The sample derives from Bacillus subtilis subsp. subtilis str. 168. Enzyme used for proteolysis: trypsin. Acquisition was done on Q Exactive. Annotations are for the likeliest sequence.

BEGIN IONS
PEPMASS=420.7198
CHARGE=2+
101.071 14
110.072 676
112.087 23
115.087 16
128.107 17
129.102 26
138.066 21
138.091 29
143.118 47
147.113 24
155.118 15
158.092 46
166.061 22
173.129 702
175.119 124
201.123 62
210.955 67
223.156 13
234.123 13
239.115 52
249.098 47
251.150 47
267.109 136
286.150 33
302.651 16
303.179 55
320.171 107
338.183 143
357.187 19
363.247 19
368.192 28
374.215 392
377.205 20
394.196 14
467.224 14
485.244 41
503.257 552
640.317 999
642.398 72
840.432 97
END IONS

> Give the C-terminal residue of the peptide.
It is arginine (R).

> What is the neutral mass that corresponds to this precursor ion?
That works out to 839.425 Da: (m/z − 1.00728) × 2.

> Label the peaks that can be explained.
- imm H, 110.072
- imm R-NH3, 112.087
- y1-NH3, 158.092
- a2, 173.129
- y1, 175.119
- b2, 201.123
- int(LH-CO), 223.156
- int(HE-CO), 239.115
- int(HE-H2O), 249.098
- int(LH), 251.150
- int(HE), 267.109
- y3-NH3, 286.150
- y3, 303.179
- b3-H2O, 320.171
- b3, 338.183
- y4-NH3, 357.187
- y4, 374.215
- y7^2, 377.205
- b4, 467.224
- y5-H2O, 485.244
- y5, 503.257
- y6, 640.317
- p, 840.432

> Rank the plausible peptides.
SLHEAGAR
Certainty: secure

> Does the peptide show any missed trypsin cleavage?
The peptide contains none.

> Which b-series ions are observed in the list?
b2, b3 and b4.

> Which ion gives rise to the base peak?
For m/z 640.317, the assignment is y6: the last 6 residues (HEAGAR), charge 1+.

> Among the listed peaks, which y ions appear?
y1, y3, y4, y5, y6 and y7.